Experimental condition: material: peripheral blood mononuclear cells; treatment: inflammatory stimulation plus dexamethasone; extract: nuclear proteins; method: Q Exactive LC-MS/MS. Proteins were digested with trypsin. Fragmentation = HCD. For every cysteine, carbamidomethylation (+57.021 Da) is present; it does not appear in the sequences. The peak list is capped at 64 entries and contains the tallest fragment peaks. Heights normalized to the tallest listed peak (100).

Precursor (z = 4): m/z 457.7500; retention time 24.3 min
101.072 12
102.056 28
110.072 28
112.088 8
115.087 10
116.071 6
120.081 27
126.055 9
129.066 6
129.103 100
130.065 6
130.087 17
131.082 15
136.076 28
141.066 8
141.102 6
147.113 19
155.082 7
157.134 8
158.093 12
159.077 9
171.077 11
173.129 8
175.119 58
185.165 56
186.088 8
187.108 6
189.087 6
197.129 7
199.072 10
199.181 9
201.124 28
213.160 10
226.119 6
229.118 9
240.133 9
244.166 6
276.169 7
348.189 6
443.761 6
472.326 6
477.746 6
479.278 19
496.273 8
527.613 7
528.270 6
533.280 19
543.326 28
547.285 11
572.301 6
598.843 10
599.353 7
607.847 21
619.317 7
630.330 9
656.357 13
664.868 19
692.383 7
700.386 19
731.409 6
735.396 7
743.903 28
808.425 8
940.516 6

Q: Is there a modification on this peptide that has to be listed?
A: Modifications to report: none.

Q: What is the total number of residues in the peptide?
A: Length: 16 residues.

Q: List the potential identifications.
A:
* LVESANEKAEREALLR (90%)

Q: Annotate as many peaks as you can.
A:
102.06: imm E
112.09: imm R-NH3
158.09: y1-NH3+
175.12: y1+
185.17: a2+
213.16: b2+
443.76: y7++
472.33: y4+
479.28: y8++
496.27: y13+++
543.33: y9++
598.84: y10-H2O++
607.85: y10++
656.36: y11-NH3++
664.87: y11++
700.39: y12++
735.40: y13-NH3++
743.90: y13++
808.43: y14++
940.52: y8-NH3+

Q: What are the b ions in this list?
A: b2.

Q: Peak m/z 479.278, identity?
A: m/z: 479.278 | Ion: y8++ | Description: the last 8 residues (AEREALLR), charge 2+

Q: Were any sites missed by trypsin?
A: 2, after K8 and R11.